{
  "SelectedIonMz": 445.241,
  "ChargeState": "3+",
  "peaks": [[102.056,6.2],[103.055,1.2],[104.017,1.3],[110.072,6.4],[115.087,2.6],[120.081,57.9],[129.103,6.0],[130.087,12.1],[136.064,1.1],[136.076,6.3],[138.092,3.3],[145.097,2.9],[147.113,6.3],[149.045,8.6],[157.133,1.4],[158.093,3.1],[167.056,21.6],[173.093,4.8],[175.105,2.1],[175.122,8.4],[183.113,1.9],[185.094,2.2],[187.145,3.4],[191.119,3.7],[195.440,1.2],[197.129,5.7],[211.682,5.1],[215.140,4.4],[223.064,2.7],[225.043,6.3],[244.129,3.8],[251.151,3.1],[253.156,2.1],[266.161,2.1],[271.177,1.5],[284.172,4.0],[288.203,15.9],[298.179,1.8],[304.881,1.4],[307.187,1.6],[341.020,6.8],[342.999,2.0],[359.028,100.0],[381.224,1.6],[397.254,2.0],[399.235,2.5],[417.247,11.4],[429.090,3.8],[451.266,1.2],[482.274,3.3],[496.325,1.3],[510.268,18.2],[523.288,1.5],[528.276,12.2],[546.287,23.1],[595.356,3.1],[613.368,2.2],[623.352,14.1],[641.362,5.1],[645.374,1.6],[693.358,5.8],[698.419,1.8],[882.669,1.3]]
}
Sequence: ELRELFEELR
Certainty: confident, 99%
Lower-ranked matches: none
PTMs: none
Monoisotopic mass: 1332.7038 Da
Explained intensity: 43%
Observed mass: 1332.701 Da
Peak annotations: 175.122 y1; 288.203 y2; 417.247 y3; 546.287 y4; 693.358 y5; 399.235 b3; 528.276 b4; 641.362 b5; 158.093 y1-NH3; 271.177 y2-NH3; 381.224 b3-H2O; 191.119 b3-H2O++; 510.268 b4-H2O; 623.352 b5-H2O; 102.056 a1; 215.140 a2; 613.368 a5; 120.081 imm(F)

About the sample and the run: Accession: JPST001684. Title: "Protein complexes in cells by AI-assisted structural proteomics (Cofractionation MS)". The specimen is from Bacillus subtilis subsp. subtilis str. 168. Proteins were cut into peptides with trypsin. Data acquired on Q Exactive.